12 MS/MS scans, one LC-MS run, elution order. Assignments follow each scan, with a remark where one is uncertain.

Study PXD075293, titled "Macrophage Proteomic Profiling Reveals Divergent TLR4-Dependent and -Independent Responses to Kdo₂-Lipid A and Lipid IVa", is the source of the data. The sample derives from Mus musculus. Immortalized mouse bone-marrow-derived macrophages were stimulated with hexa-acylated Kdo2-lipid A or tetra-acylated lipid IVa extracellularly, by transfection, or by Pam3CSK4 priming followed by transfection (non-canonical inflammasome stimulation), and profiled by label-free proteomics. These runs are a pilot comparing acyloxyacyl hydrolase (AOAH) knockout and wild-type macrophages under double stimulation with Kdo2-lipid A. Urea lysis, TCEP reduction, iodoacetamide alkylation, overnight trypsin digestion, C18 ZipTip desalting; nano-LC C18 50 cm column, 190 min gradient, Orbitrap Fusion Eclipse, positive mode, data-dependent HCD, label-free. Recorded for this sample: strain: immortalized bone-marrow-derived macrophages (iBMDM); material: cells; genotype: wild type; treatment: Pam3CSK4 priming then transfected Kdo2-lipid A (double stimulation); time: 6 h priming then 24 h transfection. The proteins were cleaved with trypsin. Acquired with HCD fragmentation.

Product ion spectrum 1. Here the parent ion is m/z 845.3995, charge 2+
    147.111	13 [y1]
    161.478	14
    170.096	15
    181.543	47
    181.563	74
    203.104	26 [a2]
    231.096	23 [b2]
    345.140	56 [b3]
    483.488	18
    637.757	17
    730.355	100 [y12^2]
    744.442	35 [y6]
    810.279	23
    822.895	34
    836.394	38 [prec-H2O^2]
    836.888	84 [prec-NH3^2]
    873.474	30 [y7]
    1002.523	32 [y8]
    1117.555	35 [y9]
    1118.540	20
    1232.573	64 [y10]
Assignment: TENLDDEEK[+57.0215]LNNAK, probability 65%; alternatively another sequence or form, probability 35%

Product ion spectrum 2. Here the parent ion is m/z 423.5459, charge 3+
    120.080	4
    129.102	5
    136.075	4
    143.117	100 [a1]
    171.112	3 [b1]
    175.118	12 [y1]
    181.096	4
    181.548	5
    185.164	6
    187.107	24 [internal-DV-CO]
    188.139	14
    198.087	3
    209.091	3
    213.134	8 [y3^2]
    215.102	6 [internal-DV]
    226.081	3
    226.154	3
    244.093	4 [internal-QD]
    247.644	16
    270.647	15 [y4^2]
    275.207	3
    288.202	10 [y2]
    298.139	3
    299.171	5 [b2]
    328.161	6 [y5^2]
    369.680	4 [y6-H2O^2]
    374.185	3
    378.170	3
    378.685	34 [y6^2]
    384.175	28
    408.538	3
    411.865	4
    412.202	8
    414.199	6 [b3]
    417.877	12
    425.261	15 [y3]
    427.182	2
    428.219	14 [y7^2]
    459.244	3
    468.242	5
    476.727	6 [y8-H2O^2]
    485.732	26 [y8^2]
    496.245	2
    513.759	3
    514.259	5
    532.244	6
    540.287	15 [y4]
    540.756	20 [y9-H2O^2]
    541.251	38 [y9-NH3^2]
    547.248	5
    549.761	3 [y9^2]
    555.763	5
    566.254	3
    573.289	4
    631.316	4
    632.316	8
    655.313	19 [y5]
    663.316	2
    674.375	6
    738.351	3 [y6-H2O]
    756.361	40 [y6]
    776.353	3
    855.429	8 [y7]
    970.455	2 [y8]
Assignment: [+57.0215]-LQDVTDDHIR, probability 90%
Monoisotopic mass: 1267.6157 Da; Bond coverage: 9 of 9; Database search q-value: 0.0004; Taxon: Mus musculus; Residues whose order the peaks leave open: none

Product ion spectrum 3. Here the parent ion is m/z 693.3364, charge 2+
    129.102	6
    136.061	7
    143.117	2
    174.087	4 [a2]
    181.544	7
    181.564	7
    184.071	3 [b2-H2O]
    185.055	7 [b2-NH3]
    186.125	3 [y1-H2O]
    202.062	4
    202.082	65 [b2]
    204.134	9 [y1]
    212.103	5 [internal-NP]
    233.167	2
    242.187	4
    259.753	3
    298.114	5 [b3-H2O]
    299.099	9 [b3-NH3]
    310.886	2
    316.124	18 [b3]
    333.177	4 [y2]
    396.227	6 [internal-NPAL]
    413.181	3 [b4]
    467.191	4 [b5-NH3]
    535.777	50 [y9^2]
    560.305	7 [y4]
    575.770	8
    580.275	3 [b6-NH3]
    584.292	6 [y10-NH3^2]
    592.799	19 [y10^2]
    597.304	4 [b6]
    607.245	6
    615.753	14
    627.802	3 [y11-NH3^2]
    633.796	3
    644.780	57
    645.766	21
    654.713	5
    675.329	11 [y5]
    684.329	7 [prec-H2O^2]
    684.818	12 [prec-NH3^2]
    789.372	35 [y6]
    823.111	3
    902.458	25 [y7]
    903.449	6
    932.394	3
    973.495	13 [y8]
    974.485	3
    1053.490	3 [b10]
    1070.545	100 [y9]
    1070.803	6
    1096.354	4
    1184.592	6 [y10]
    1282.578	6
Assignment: NSNPALNDNLEK[+57.0215], probability 50%; alternatively NSNPALNDNLE[+57.0215]K, probability 20%; alternatively another sequence or form, probability 30%
Localization is not certain.

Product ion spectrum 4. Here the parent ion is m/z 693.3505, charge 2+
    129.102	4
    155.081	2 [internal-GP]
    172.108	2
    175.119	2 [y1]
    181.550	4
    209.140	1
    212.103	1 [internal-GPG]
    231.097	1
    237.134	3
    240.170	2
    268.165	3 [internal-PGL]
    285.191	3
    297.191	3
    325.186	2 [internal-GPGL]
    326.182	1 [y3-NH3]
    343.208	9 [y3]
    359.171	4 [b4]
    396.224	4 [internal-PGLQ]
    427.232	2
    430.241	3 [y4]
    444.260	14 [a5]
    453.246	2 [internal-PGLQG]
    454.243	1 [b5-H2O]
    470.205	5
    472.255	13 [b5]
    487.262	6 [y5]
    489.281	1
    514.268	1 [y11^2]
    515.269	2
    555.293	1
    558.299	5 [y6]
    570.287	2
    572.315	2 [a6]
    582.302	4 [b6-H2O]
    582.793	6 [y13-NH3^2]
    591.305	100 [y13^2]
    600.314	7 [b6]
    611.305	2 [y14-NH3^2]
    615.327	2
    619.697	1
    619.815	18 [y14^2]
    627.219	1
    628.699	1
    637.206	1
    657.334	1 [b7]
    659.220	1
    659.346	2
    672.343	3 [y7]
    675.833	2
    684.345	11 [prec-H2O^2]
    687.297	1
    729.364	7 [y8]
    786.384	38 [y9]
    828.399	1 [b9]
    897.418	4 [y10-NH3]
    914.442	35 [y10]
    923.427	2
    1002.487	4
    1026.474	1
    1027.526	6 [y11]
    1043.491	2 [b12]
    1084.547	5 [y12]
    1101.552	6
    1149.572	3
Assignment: FGPGLQGGNAGSPAR, probability 99%
Monoisotopic mass: 1384.6848 Da; Bond coverage: 13 of 14; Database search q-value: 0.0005; Taxon: Mus musculus; Residues whose order the peaks leave open: P13-A14

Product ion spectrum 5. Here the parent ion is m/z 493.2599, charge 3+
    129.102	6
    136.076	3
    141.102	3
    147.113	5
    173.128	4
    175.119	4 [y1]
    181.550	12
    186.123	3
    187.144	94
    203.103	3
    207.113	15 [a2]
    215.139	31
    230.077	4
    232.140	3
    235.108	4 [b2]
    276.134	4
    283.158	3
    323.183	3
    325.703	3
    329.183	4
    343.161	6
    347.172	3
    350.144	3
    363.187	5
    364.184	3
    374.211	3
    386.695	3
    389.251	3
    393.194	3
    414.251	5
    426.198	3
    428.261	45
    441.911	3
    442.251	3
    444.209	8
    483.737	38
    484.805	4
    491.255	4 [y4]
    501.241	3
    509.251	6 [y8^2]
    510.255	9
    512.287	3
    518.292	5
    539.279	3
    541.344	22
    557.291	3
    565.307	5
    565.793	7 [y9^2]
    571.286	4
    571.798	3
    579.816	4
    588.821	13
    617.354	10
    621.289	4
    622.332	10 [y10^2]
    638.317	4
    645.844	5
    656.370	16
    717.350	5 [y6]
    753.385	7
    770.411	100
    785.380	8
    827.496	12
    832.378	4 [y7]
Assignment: SFLLK[+57.0215]DPETSQR, probability 40%; alternatively another sequence or form, probability 60%

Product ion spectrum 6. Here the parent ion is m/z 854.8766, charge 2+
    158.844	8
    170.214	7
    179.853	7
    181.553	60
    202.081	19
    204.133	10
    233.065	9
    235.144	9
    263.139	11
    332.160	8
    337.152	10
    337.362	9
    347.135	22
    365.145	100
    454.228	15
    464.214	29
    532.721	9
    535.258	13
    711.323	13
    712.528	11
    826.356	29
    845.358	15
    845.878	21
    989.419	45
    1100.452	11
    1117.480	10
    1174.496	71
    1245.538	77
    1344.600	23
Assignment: unassigned

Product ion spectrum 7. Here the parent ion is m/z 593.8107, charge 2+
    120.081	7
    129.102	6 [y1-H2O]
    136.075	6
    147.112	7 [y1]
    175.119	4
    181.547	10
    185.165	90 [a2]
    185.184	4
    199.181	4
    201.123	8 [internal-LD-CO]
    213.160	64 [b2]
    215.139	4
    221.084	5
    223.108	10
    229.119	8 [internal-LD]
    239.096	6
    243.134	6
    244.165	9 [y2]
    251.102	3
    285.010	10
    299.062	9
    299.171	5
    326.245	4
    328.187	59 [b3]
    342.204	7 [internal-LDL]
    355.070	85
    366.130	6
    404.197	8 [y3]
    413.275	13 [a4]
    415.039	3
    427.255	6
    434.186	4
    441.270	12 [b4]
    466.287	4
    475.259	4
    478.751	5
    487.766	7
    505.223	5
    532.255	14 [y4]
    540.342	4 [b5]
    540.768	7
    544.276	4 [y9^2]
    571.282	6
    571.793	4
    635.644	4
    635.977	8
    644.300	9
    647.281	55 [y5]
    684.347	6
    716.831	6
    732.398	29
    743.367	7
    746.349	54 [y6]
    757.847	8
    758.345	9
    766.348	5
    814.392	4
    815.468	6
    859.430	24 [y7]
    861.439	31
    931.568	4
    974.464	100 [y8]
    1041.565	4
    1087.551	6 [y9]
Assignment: VLDLVDQC[+57.0215]PK, probability 99%
Monoisotopic mass: 1185.6064 Da; Bond coverage: 9 of 9; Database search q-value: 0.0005; Taxon: Mus musculus; Residues whose order the peaks leave open: none

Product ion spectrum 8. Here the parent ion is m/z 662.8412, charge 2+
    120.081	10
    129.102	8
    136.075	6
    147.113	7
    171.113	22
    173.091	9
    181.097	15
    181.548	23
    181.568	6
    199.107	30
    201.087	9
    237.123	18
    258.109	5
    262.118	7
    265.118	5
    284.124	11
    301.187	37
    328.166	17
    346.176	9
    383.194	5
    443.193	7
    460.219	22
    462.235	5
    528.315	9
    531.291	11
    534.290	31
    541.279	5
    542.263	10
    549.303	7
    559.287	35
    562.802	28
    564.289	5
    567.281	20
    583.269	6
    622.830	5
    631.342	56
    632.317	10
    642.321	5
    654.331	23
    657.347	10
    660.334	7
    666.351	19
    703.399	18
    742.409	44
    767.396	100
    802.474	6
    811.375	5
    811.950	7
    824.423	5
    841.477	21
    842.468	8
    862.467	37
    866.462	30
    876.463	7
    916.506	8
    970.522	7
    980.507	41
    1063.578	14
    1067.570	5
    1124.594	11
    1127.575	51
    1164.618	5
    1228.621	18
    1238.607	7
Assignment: no reliable match

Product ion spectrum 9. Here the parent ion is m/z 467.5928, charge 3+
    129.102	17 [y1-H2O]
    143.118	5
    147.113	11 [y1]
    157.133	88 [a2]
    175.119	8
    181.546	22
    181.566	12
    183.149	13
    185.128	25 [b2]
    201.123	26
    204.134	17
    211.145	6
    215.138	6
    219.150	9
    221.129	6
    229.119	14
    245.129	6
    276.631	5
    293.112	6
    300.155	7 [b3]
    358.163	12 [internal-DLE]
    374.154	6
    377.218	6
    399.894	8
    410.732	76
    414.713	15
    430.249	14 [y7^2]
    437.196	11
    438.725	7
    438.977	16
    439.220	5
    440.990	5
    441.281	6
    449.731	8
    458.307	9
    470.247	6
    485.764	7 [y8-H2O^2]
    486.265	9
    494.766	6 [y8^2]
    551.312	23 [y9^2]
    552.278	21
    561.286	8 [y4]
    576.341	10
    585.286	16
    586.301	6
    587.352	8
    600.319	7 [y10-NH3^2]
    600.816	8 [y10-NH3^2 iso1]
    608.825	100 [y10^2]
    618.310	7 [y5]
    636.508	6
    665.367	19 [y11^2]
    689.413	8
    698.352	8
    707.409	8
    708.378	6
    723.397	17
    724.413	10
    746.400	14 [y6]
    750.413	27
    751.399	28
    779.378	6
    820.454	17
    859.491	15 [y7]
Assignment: ALDLELKGD[+57.0215]IEK, probability 30%; alternatively ALDLELKGDIE[+57.0215]K, probability 30%; alternatively ALDLELK[+57.0215]GDIEK, probability 10%; alternatively another sequence or form, probability 30%
Localization is not certain.

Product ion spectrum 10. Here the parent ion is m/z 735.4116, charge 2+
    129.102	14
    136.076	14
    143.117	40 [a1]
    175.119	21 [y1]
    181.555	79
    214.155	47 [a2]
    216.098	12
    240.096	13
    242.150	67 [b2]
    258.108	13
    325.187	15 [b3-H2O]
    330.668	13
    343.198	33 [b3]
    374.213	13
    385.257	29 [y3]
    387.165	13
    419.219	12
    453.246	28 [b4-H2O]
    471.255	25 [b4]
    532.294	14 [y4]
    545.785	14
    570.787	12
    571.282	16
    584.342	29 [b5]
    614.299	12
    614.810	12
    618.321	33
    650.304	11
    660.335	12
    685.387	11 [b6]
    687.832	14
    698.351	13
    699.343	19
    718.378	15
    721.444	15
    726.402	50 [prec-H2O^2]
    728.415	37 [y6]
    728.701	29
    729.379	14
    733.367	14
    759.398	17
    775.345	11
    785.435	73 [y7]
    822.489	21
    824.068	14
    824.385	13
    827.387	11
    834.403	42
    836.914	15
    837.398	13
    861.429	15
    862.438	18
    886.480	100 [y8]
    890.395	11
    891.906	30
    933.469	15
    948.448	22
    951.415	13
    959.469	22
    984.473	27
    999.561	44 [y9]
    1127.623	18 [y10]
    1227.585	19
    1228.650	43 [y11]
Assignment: [+57.0215]-LATQLTGPVM[+15.9949]PIR, probability 70%; alternatively another sequence or form, probability 30%

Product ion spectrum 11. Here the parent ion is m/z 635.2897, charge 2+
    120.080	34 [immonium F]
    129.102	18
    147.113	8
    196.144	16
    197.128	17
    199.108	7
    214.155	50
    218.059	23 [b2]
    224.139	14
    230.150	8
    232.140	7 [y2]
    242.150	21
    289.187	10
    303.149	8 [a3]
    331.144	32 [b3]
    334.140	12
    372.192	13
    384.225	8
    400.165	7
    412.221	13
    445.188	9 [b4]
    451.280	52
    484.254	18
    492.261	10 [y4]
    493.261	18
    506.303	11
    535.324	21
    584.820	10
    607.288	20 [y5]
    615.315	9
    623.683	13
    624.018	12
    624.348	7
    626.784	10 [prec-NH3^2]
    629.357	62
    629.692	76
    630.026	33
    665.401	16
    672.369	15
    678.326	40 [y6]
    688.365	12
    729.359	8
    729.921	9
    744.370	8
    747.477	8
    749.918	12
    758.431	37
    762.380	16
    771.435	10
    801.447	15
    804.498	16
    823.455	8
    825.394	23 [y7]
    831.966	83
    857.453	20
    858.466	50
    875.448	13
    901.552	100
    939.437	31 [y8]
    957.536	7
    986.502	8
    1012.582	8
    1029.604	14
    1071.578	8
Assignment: C[+57.0215]GLNFADLM[+15.9949]GR, probability 99%
Monoisotopic mass: 1268.5642 Da; Bond coverage: 7 of 10; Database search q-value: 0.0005; Taxon: Mus musculus; Residues whose order the peaks leave open: C1-G2, L8-M9, G10-R11

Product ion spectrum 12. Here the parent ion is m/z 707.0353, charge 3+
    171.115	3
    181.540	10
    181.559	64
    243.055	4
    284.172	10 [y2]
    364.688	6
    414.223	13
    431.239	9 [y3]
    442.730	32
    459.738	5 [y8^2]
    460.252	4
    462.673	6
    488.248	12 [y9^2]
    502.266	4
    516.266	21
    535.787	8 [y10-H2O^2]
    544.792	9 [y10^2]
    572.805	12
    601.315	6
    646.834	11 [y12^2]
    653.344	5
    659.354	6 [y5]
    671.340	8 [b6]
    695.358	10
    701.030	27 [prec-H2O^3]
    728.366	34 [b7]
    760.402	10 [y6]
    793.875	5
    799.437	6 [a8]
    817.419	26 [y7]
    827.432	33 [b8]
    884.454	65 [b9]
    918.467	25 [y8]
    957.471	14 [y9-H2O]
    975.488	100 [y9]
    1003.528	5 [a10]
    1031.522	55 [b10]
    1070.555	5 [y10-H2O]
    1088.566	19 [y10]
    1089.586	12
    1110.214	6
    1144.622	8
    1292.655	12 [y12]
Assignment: M[+15.9949]ILD[-18.0106]SLGVGFLGTGTEVFHK, probability 45%; alternatively M[+15.9949]ILDS[-18.0106]LGVGFLGTGTEVFHK, probability 40%; alternatively another sequence or form, probability 15%
Localization is not certain.
Taxon: Mus musculus